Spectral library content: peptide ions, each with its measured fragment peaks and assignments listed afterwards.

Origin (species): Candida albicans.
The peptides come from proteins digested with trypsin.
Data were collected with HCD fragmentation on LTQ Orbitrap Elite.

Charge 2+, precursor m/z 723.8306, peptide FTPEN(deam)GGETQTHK
<pre>
101.072  6 "imm. Q"
102.056  3 "imm. E"
110.072  47 "imm. H"
120.082  32 "imm. F"
129.103  12 "y1-H2O"
130.087  12 "y1-NH3"
141.067  5
147.114  16 "y1"
155.094  5
156.078  4
159.093  5
175.120  4
176.108  45
181.098  3 "internal-TP-H2O"
186.092  5
198.089  8
199.109  47 "internal-TP"
209.094  4 "internal-PE-H2O"
221.130  46 "a2"
227.104  46 "internal-PE"
239.115  4 "internal-TH"
249.125  15 "b2"
266.163  8 "y2-H2O"
284.174  20 "y2"
298.100  4
342.132  27 "internal-PEN(deam)"
385.224  12 "y3"
486.727  4 "y9^2"
513.285  4 "y4"
535.729  7
542.243  5 "y10-H2O^2"
566.276  4
581.766  5
582.266  8
585.223  4 "internal-PEN(deam)GGE"
590.770  13 "y11-H2O^2"
599.774  100 "y11^2"
614.331  14 "y5"
650.301  6 "y12^2"
663.798  4
678.305  6
678.803  10
685.811  3
700.316  4
700.821  7
714.828  4 "prec-H2O^2"
726.337  8
800.397  7 "y7"
857.417  25 "y8"
915.375  4
954.435  6 "y9-H2O"
955.424  4 "y9-NH3"
972.444  52 "y9"
1002.488  8
1034.416  4
1052.437  4
1070.452  3
1071.442  4
1083.473  8 "y10-H2O"
1101.486  27 "y10"
1146.529  4
1180.529  4 "y11-H2O"
1198.543  32 "y11"
1306.549  5
</pre>
Confidence: confident, 99%